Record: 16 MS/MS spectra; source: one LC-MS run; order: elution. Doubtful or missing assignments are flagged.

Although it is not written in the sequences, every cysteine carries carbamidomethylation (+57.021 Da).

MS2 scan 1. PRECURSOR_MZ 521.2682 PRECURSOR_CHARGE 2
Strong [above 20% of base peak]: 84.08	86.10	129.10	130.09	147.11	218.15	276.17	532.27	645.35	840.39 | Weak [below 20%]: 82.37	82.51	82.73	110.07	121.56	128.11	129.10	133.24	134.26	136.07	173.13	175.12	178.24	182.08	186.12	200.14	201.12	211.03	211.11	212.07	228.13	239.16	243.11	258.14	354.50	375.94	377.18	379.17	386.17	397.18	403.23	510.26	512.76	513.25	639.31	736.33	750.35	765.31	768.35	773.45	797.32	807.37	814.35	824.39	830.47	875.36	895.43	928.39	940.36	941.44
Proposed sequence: ND(-18.01)GKIENAAK
Estimated probability: 0.90
Elemental formula: C43H72N14O16 | Calculated mass: 1040.5251 Da | Bond coverage: 8 of 9
Fragment matches:
imm(K-NH3) 84.08
imm(L/I) 86.10
y1-H2O 129.10
y1-NH3 130.09
y1 147.11
internal GK 186.12
y2-H2O 200.14
y2-NH3 201.12
b2 212.07
y2 218.15
b7 2+ 377.18
b4-H2O 379.17
b4 397.18
y4 403.23
b5 510.26
precursor-NH3 2+ 512.76
y5 532.27
b6 639.31
y6 645.35
b7-NH3 736.33
y7 773.45
b8-NH3 807.37
b8 824.39
y8 830.47
b9 895.43

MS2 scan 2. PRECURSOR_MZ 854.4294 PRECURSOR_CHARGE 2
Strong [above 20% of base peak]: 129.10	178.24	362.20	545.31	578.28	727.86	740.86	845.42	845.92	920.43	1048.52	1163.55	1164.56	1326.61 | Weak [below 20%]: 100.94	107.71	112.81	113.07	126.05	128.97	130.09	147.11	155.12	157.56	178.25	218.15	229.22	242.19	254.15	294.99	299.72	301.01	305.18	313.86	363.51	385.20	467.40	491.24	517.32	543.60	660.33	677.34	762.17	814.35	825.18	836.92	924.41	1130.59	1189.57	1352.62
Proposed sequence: (+26.02)-GGIKYDKNEVSEGSAK
Estimated probability: 0.85
Calculated mass: 1706.8475 Da | Bond coverage: 12 of 15
Fragment matches:
a2 113.07
y1-H2O 129.10
y1-NH3 130.09
y1 147.11
y2 218.15
internal IK 242.19
b3 254.15
y3 305.18
y4 362.20
y5 491.24
b5 545.31
y6 578.28
b6 660.33
y7 677.34
y13 2+ 727.86
precursor-H2O 2+ 845.42
precursor-NH3 2+ 845.92
y9 920.43
y10 1048.52
b10 1130.59
y11 1163.55
y11 iso1 1164.56
y12 1326.61

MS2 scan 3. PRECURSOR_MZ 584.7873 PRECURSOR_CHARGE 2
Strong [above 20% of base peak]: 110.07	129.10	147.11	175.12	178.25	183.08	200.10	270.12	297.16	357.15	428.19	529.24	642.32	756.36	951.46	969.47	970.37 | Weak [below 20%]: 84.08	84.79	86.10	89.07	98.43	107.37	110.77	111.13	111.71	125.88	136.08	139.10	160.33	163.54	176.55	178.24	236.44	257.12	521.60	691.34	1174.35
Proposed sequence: AQGGVNITASHN
Estimated probability: 0.99
Elemental formula: C47H77N17O18 | Calculated mass: 1167.5632 Da | Bond coverage: 8 of 11
Fragment matches:
imm(L/I) 86.10
imm(H) 110.07
b2-NH3 183.08
b2 200.10
b3 257.12
y2 270.12
y3 357.15
y4 428.19
y5 529.24
y6 642.32
y7 756.36
y10-H2O 951.46
y10 969.47

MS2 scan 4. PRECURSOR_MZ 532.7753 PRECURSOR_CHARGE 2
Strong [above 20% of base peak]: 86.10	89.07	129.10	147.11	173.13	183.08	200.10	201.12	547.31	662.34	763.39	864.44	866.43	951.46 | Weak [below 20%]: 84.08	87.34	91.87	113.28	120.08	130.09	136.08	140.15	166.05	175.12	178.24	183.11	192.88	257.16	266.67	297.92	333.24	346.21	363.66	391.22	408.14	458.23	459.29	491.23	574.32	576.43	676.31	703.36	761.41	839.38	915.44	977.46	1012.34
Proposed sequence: ISTTDGVE(+14.02)TK
Estimated probability: 0.90
Elemental formula: C44H77N11O19 | Calculated mass: 1063.5397 Da | Bond coverage: 7 of 9
Fragment matches:
imm(K-NH3) 84.08
imm(L/I) 86.10
y1-H2O 129.10
y1-NH3 130.09
y1 147.11
a2 173.13
b2-H2O 183.11
b2 201.12
y3 391.22
y5 547.31
y6 662.34
y7 763.39
y8 864.44
y9 951.46

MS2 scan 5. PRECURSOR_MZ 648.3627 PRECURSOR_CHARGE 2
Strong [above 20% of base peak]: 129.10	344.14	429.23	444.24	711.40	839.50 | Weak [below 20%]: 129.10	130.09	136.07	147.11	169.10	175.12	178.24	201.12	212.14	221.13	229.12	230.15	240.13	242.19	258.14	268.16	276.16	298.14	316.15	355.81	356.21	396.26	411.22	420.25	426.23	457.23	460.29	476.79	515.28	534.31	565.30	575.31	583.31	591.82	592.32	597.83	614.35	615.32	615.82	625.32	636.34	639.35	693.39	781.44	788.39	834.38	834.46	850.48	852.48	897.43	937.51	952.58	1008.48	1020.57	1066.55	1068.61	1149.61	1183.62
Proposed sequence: LDDIKPVAPAEK
Estimated probability: 0.99
Elemental formula: C58H98N14O19 | Calculated mass: 1294.7133 Da | Bond coverage: 10 of 11
Fragment matches:
y1-H2O 129.10
y1-NH3 130.09
y1 147.11
internal AP 169.10
a2 201.12
b2 229.12
internal APA 240.13
internal IK 242.19
y2-H2O 258.14
internal PVA 268.16
y2 276.16
internal PAE 298.14
a3 316.15
b3 344.14
y7 2+ 356.21
internal KPVA 396.26
y8 2+ 420.25
y4-H2O 426.23
a4 429.23
y4 444.24
b4 457.23
y9 2+ 476.79
y5 515.28
y10 2+ 534.31
internal PVAPAE 565.30
b11 2+ 575.31
y11-NH3 2+ 583.31
y11 2+ 591.82
y11 2+ iso1 592.32
y6 614.35
precursor-H2O 2+ 639.35
y7-H2O 693.39
y7 711.40
b7 781.44
b8-H2O 834.46
y8 839.50
b8 852.48
y9 952.58
b10 1020.57
b11 1149.61

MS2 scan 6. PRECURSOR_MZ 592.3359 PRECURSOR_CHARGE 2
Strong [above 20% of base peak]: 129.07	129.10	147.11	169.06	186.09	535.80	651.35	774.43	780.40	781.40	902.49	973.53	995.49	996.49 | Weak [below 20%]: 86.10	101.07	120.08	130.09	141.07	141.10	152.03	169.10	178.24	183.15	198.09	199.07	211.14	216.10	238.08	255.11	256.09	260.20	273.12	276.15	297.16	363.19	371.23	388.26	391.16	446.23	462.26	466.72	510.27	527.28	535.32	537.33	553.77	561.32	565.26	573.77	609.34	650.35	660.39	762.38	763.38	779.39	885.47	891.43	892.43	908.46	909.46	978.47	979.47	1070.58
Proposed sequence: LPAQNVVVSEK
Estimated probability: 0.99
Elemental formula: C52H90N14O17 | Calculated mass: 1182.6608 Da | Bond coverage: 10 of 10
Fragment matches:
imm(L/I) 86.10
imm(Q) 101.07
y1-H2O 129.10
y1-NH3 130.09
y1 147.11
a2 183.15
b2 211.14
y2 276.15
internal PAQ 297.16
y3 363.19
y4 462.26
internal PAQNV 510.27
y10-NH3 2+ 527.28
y10 2+ 535.80
y5 561.32
internal PAQNVV 609.34
y6 660.39
y7 774.43
y8-NH3 885.47
y8 902.49
y9 973.53
y10 1070.58

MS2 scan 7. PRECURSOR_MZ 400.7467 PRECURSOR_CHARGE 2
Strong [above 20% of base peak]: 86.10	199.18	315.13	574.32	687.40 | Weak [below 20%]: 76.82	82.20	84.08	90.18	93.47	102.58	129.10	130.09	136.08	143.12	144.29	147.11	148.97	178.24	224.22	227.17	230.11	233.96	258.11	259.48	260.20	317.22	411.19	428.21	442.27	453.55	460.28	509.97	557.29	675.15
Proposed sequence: LLNE(+14.02)GIK
Estimated probability: 0.90
Elemental formula: C36H65N9O11 | Calculated mass: 799.4804 Da | Bond coverage: 6 of 6
Fragment matches:
imm(K-NH3) 84.08
imm(L/I) 86.10
y1-H2O 129.10
y1-NH3 130.09
y1 147.11
a2 199.18
b2 227.17
internal NE(+14.02)-CO 230.11
internal NE(+14.02) 258.11
y2 260.20
internal NE(+14.02)G 315.13
y3 317.22
internal LNE(+14.02)G 428.21
y4-H2O 442.27
y4 460.28
y5-NH3 557.29
y5 574.32
y6 687.40

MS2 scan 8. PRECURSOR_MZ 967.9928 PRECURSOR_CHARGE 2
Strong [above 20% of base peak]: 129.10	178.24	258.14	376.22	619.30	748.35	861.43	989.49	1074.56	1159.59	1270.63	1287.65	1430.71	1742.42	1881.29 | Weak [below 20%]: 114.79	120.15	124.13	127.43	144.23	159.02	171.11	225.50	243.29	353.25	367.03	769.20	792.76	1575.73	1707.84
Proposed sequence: KVNYE(+14.02)QGIQLENETQK
Estimated probability: 0.90
Elemental formula: C83H135N23O30 | Calculated mass: 1933.9745 Da | Bond coverage: 9 of 15
Fragment matches:
y1-H2O 129.10
internal GI 171.11
y2-NH3 258.14
y3 376.22
y5 619.30
y6 748.35
y7 861.43
y8 989.49
b9 1074.56
y10 1159.59
y11-NH3 1270.63
y11 1287.65
b12 1430.71
y14 1707.84

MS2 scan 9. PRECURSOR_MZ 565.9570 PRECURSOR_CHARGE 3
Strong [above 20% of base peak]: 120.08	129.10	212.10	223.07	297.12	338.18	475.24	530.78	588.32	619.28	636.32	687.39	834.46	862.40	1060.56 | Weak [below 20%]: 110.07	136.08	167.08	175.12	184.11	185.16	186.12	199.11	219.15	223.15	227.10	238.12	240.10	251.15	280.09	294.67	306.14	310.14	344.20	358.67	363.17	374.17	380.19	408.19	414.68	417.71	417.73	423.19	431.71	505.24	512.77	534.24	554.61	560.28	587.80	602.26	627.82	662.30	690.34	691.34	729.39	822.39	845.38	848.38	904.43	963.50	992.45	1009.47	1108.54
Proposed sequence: QE(-18.01)GKPNPEFVLHYR
Estimated probability: 0.90
Elemental formula: C78H114N22O21 | Calculated mass: 1694.8529 Da | Bond coverage: 11 of 13
Fragment matches:
imm(H) 110.07
imm(F) 120.08
imm(Y) 136.08
y1 175.12
internal GK 186.12
internal PE-CO 199.11
a2 212.10
b2-NH3 223.07
internal LH-CO 223.15
internal PE 227.10
y3 2+ 238.12
b2 240.10
internal LH 251.15
b3-NH3 280.09
y4 2+ 294.67
b3 297.12
b6-NH3 2+ 310.14
y2 338.18
y5 2+ 344.20
b7-NH3 2+ 358.67
internal PEF 374.17
b4-NH3 408.19
y6 2+ 417.73
b8-NH3 2+ 423.19
b8 2+ 431.71
y3 475.24
b9 2+ 505.24
y8 2+ 530.78
precursor-NH3 3+ 560.28
y9 2+ 587.80
y4 588.32
b6-NH3 619.28
y10-NH3 2+ 627.82
y5 687.39
y6 834.46
b8-NH3 845.38
b8 862.40
y7 963.50
b9-NH3 992.45
b9 1009.47
y8 1060.56
b10 1108.54

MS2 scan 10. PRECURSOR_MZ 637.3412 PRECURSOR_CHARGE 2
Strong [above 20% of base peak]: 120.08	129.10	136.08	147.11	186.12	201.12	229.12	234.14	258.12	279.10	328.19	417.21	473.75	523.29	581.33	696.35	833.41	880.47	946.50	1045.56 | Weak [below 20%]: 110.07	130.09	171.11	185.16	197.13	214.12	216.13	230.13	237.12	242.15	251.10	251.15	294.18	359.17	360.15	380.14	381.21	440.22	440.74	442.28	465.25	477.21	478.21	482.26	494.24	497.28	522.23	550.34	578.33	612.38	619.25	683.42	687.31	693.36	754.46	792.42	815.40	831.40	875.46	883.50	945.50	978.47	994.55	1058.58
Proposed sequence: DIVLHN(+0.98)VTFSK
Estimated probability: 0.99
Elemental formula: C58H92N14O18 | Calculated mass: 1272.6714 Da | Bond coverage: 9 of 10
Fragment matches:
imm(H) 110.07
imm(F) 120.08
y1-H2O 129.10
y1-NH3 130.09
y1 147.11
a2 201.12
y2-H2O 216.13
b2 229.12
y2 234.14
internal LH 251.15
b3 328.19
y3 381.21
y7 2+ 417.21
internal VLHN(+0.98) 465.25
y8 2+ 473.75
y4 482.26
y9 2+ 523.29
a5 550.34
b5 578.33
y5 581.33
b6 693.36
y6 696.35
b7 792.42
y7-H2O 815.40
y7 833.41
b8-H2O 875.46
y8 946.50
y9 1045.56

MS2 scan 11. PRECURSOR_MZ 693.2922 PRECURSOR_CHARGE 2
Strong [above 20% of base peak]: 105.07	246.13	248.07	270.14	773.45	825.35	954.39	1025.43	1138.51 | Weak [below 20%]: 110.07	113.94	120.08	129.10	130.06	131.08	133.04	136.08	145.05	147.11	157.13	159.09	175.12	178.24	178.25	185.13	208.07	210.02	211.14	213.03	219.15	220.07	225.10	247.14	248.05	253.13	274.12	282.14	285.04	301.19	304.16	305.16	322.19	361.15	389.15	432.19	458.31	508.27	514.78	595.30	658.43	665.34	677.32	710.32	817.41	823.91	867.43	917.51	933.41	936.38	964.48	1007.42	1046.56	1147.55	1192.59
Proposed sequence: SCIAEDDSWFR
Estimated probability: 0.99
Elemental formula: C59H84N16O21S | Calculated mass: 1384.5718 Da | Bond coverage: 9 of 10
Fragment matches:
imm(F) 120.08
imm(C(cam)) 133.04
internal IA-CO 157.13
imm(W) 159.09
y1 175.12
internal IA 185.13
a2 220.07
internal CI-CO 246.13
b2 248.07
internal CI 274.12
y2-NH3 305.16
y2 322.19
b3 361.15
internal DSW 389.15
b4 432.19
y3 508.27
y4 595.30
y5 710.32
y6 825.35
y7-H2O 936.38
y7 954.39
y8-H2O 1007.42
y8 1025.43
y9 1138.51

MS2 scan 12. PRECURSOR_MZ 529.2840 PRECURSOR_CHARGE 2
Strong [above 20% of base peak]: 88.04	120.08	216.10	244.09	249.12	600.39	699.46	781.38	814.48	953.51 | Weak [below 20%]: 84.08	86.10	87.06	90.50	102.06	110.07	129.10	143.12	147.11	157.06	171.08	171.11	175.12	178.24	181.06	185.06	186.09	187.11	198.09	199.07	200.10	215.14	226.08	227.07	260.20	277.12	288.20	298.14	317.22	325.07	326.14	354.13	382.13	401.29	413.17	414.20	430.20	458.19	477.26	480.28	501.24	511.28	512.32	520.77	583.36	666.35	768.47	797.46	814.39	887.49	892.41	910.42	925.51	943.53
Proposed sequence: NEN(+0.98)VAQLLR
Estimated probability: 0.99
Elemental formula: C44H76N14O16 | Calculated mass: 1056.5564 Da | Bond coverage: 7 of 8
Fragment matches:
imm(L/I) 86.10
a1 87.06
imm(E) 102.06
internal VA-CO 143.12
internal VA 171.11
y1 175.12
internal AQ 200.10
a2 216.10
b2-H2O 226.08
b2-NH3 227.07
b2 244.09
y2 288.20
y3 401.29
internal N(+0.98)VAQ 414.20
a4 430.20
b4 458.19
y4-NH3 512.32
precursor-NH3 2+ 520.77
y5-NH3 583.36
y5 600.39
y6 699.46
y7-NH3 797.46
y7 814.48
y8-H2O 925.51
y8 943.53

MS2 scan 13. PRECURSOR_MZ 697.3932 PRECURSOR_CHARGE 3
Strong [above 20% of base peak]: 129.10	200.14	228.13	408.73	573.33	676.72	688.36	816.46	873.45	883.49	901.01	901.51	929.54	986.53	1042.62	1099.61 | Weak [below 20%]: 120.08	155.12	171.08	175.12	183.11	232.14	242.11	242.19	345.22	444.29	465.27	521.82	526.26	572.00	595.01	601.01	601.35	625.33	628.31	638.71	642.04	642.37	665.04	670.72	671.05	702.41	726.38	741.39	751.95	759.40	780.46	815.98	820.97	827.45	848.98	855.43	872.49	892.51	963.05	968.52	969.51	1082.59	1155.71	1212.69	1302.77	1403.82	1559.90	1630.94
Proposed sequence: LLDNFRGGINVILM(+15.99)SPRR with an M+3 precursor
Estimated probability: 0.40
Fragment matches:
imm(F) 120.08
y1 175.12
b6-H2O 741.39
b6 759.40
y14 2+ 816.46
b8-H2O 855.43
b8 873.45
b9-H2O 968.52
b9-NH3 969.51
b9 986.53

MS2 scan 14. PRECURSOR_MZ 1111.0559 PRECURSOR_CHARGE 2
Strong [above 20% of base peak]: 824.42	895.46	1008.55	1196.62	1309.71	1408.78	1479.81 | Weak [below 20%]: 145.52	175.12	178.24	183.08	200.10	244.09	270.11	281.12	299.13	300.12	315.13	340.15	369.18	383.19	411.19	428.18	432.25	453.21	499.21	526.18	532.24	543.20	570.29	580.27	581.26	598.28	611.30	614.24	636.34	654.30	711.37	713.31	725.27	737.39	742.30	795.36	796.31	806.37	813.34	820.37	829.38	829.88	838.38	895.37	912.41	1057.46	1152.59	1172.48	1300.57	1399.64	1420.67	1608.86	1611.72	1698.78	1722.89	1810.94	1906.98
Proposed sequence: AQDPSNEAVLSTLASTYNALR
Estimated probability: 0.99
Elemental formula: C94H153N27O35 | Calculated mass: 2220.1022 Da | Bond coverage: 14 of 20
Fragment matches:
y1 175.12
b2-NH3 183.08
b2 200.10
internal QD 244.09
internal PSN-H2O 281.12
internal PSN 299.13
internal DPS 300.12
b3 315.13
internal QDPS 428.18
b5 499.21
internal PSNEAV 598.28
y5 636.34
b7-NH3 725.27
y6 737.39
b7 742.30
b8-NH3 796.31
b8 813.34
y7 824.42
b9-NH3 895.37
y8 895.46
b9 912.41
y9 1008.55
y11 1196.62
y12 1309.71
y13 1408.78
y14 1479.81
y15 1608.86
y16 1722.89
y18 1906.98

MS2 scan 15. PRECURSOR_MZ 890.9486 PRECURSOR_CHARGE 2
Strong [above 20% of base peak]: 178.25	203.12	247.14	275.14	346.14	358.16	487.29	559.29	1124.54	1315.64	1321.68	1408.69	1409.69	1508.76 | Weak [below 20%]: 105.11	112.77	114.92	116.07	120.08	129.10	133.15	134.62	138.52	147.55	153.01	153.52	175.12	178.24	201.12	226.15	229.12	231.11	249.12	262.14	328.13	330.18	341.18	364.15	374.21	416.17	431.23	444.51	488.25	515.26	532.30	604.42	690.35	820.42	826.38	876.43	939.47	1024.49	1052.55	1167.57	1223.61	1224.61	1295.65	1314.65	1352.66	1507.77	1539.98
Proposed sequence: (+26.02)-TFVGGAVTFWSDPKDK
Estimated probability: 0.35
Fragment matches:
imm(F) 120.08
y1-H2O 129.10
a2 247.14
y2 262.14
b2 275.14
internal DPK 341.18
b3 374.21
b4 431.23
y4 487.29
b5 488.25
b6 559.29

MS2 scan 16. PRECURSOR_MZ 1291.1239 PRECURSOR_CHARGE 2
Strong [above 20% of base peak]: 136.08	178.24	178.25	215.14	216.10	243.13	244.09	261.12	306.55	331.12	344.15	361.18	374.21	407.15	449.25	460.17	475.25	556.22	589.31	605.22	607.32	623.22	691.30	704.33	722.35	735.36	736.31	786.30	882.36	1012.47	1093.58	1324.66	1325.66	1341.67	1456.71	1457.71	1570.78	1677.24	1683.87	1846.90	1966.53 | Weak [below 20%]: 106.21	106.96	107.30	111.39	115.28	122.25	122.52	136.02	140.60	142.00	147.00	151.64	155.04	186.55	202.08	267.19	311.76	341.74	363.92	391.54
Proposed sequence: IESNEYYLIDPLTHSAPYLTNGA
Estimated probability: 0.90
Elemental formula: C117H173N27O39 | Calculated mass: 2580.2384 Da | Bond coverage: 8 of 22
Fragment matches:
imm(Y) 136.08
a2 215.14
b2 243.13
y3-NH3 244.09
y3 261.12
internal ESN 331.12
y4-H2O 344.15
internal PYL 374.21
internal NEY 407.15
internal PLTH 449.25
internal ESNE 460.17
y5 475.25
b5-NH3 556.22
internal PLTHSA 607.32
y7 735.36
b6 736.31
b7-NH3 882.36
b8 1012.47
y13-NH3 1324.66
y13-NH3 iso1 1325.66
y13 1341.67
y14 1456.71
b16 1846.90

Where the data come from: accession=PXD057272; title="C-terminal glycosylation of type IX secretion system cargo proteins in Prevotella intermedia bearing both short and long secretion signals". Species of origin: Prevotella intermedia ATCC 25611 = DSM 20706. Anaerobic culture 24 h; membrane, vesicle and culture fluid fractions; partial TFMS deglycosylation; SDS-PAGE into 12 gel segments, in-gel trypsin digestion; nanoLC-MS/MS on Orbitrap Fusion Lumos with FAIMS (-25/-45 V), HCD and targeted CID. Recorded for this sample: strain: ATCC 25611; medium: brain-heart infusion and tryptic soy broth with hemin, vitamin K and cysteine; time: 24 h growth. Peptides were generated by digestion with trypsin. MS2 spectra: HCD, acquired on Orbitrap Fusion Lumos.